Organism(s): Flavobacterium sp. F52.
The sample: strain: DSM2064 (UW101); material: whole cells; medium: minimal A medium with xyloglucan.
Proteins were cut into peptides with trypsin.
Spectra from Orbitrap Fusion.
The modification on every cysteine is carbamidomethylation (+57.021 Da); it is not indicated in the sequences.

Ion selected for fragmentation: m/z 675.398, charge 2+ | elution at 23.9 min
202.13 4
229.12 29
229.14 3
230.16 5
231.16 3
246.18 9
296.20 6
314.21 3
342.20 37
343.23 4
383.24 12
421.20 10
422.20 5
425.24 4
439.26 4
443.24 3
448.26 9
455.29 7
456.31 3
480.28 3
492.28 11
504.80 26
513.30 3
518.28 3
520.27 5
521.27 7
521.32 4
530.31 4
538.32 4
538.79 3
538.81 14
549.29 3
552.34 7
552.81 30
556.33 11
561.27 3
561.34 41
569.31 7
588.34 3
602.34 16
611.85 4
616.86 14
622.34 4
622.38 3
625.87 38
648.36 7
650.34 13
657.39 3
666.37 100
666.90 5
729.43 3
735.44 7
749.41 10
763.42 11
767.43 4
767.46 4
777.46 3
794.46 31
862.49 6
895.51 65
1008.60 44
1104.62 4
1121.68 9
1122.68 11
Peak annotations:
- 246.18: y2 +VK
- 383.24: y3 +H
- 569.31: y4 +W
- 666.37: y5 +P
- 794.46: y6 +K
- 895.51: y7 +T
- 448.26: y7^2+
- 1008.60: y8 +L
- 504.80: y8^2+
- 1121.68: y9 +I
- 561.34: y9^2+
- 625.87: y10^2+ +E
- 229.12: b2 +VE
- 342.20: b3 +I
- 455.29: b4 +L
- 556.33: b5 +T
- 1104.62: b9
- 552.81: b9^2+
- 602.34: b10^2+ +V
- 439.26: y7-18^2+
- 552.34: y9-18^2+
- 616.86: y10-18^2+
- 538.32: b5-18
- 314.21: a3
- 421.20: internal PWH
- 456.31: internal ILTK
- 520.27: internal PWHV
- 549.29: internal KPWH
- 1122.68: y9 isotope
Proposed peptides:
- VEILTKPWHVK	secure, 99%
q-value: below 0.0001 | Order not fixed by the main ion series: none